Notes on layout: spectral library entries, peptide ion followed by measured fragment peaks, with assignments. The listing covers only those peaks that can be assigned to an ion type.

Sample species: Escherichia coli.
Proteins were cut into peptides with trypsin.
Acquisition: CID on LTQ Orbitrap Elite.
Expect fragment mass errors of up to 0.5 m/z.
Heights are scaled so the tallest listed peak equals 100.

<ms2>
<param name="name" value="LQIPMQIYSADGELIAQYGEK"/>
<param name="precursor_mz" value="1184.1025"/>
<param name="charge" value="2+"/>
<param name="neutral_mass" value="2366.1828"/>
<mz>496.31 583.35 624.32 695.29 711.35 808.52 809.58 824.37 921.41 987.51 1007.07 1063.78 1074.49 1107.48 1145.54 1222.63 1223.72 1260.55 1293.65 1380.55 1446.69 1543.67 1544.80 1656.67 1657.67 1672.77 1673.75</mz>
<int>15 18 16 74 17 39 26 28 26 45 83 65 24 75 32 62 22 16 18 59 13 100 63 32 30 37 19</int>
<annotation>"y4" "b5" "y5" "y6" "b6" "y7" "y7 13C" "b7" "y8" "b8" "y18^2" "y19^2" "b9" "y10" "b10" "y11" "y11 13C" "b11" "y12" "y13" "b13" "y14" "y14 13C" "y15" "y15 13C" "b15" "b15 13C"</annotation>
</ms2>
Chance of being right: 99%